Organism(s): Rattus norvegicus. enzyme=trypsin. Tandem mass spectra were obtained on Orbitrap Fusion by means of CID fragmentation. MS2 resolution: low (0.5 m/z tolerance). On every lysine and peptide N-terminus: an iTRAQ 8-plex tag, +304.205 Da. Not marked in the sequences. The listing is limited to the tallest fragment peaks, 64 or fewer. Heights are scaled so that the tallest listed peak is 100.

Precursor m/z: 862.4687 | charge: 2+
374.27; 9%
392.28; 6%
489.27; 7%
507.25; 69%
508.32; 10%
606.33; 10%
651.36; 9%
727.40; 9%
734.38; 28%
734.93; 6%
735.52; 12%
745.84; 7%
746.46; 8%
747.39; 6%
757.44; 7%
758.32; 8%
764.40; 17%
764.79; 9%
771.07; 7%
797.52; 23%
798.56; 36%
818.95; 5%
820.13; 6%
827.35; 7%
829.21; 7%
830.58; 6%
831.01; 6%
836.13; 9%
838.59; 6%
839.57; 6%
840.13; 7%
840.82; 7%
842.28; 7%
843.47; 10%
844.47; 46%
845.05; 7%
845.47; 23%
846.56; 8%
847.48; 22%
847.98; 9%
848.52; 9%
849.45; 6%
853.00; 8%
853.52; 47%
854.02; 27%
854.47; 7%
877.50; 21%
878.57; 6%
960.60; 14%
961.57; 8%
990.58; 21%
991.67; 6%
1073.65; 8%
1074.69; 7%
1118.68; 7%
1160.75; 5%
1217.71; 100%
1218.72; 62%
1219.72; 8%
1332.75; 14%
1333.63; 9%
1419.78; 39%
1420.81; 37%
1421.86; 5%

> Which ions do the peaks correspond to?
y6 606.33; y8 734.38; y9 847.48; y10 960.60; y11 1073.65; y12 1160.75; y13 1217.71; y14 1332.75; b1 392.28; b2 507.25; b4 651.36; b5 764.40; b6 877.50; b7 990.58; b9 1118.68; b2-H2O 489.27; b5-H2O 746.46; precursor-H2O(2+) 853.52; b2 13C 508.32; b6 13C 878.57; y10 13C 961.57; b7 13C 991.67; y11 13C 1074.69; y13 13C 1218.72; y14 13C 1333.63

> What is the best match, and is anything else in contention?
#1 SDGSLLLGASSLSGR (confidence 99%)